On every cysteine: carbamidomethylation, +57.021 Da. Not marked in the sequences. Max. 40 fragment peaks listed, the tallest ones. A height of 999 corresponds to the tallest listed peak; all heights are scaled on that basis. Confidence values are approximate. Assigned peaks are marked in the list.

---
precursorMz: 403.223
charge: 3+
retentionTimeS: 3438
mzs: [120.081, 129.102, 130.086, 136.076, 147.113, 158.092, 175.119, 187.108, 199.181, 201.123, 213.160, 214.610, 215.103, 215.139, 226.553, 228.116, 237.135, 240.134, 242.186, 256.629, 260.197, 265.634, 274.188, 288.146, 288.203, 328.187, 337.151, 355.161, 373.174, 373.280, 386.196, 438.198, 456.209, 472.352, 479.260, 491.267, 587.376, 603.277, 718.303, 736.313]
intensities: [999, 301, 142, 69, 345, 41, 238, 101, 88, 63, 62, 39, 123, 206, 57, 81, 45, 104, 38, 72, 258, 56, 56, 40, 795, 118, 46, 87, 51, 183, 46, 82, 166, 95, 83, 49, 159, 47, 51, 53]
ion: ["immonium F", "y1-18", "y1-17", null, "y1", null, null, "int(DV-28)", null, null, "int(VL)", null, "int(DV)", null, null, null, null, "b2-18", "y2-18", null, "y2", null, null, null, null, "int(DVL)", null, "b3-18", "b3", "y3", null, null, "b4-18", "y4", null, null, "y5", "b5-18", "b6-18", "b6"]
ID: EKDTFDVLLK
P(correct): 0.99
Other possibilities: none in contention
Modified residues: none
Monoisotopic mass: 1206.6496 Da
Explained intensity: 61%
Bond coverage: 6 of 9
Protein: Large ribosomal subunit protein bL12 (rplL, H9UF10)
Position in protein: 56-65
Precursor neutral mass: 1206.647 Da

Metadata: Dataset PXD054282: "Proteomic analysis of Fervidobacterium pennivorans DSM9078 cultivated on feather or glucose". Organism: Fervidobacterium pennivorans DSM 9078. The sample: strain: DSM 9078; genome: CP003260. Cleaved with trypsin. Source instrument: Orbitrap Exploris 480.